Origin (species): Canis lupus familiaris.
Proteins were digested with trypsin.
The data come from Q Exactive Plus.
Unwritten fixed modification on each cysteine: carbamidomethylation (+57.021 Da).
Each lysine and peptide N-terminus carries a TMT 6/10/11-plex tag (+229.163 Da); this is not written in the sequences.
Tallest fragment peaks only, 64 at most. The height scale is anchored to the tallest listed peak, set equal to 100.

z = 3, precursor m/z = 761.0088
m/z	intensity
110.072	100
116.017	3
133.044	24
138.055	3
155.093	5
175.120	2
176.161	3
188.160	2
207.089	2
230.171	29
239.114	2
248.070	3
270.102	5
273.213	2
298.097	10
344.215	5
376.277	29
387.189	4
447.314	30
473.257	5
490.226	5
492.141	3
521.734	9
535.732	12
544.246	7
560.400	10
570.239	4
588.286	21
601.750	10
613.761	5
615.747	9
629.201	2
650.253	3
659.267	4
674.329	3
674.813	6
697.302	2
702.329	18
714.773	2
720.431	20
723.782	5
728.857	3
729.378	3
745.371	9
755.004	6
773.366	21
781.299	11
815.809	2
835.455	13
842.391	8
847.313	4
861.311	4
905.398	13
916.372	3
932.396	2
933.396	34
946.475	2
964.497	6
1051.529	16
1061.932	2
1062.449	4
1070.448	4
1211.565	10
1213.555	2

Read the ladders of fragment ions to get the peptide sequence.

A neutral mass of 2280.005 Da follows from the precursor at m/z 761.0088 with charge 3+.

With water plus a proton (19.018) as the starting point, the y ladder from the C-terminus reads:
y1 376.277: +357.259 = K(+229.16)
y2 447.314: +71.037 = A
y3 560.400: +113.086 = L/I
y4 720.431: +160.031 = C(+57.02)
y5 835.455: +115.024 = D
y6 964.497: +129.042 = E
y7 1051.529: +87.032 = S
y8 1211.565: +160.036 = C(+57.02)
Taking the last y ion from MH+ leaves 1069.45 = an open gap

For the b series, read from the N-terminus and start from a proton (1.007):
b1 344.215: +343.208 = N with the terminal +229.16
b2 473.257: +129.042 = E
b3 588.286: +115.029 = D
b4 702.329: +114.043 = N
b5 773.366: +71.037 = A
b6 933.396: +160.030 = C(+57.02)
b7 1070.448: +137.052 = H

Matched to NEDNACHCSEDCLAK, 2279.997 Da calc. The steps do not tell L from I, so the letters chosen there are not shown by the ladders.

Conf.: near certain
Assigned peaks: {"imm(H)": 110.072, "imm(C(cam))": 133.044, "cleaved tag": 230.171, "internal CS": 248.070, "internal CH-CO": 270.102, "internal CH": 298.097, "b1": 344.215, "y1": 376.277, "y2": 447.314, "b2": 473.257, "internal CSED": 492.141, "b7 2+": 535.732, "y3": 560.400, "b3": 588.286, "b8 2+": 615.747, "b9-H2O 2+": 650.253, "b9 2+": 659.267, "a4": 674.329, "y9 2+": 674.813, "b4": 702.329, "b10-H2O 2+": 714.773, "y4": 720.431, "b10 2+": 723.782, "a5": 745.371, "precursor-H2O 3+": 755.004, "b5": 773.366, "b11 2+": 781.299, "y5": 835.455, "b12 2+": 861.311, "a6": 905.398, "b6-NH3": 916.372, "b6": 933.396, "y6": 964.497, "y7": 1051.529, "b7": 1070.448, "y8": 1211.565}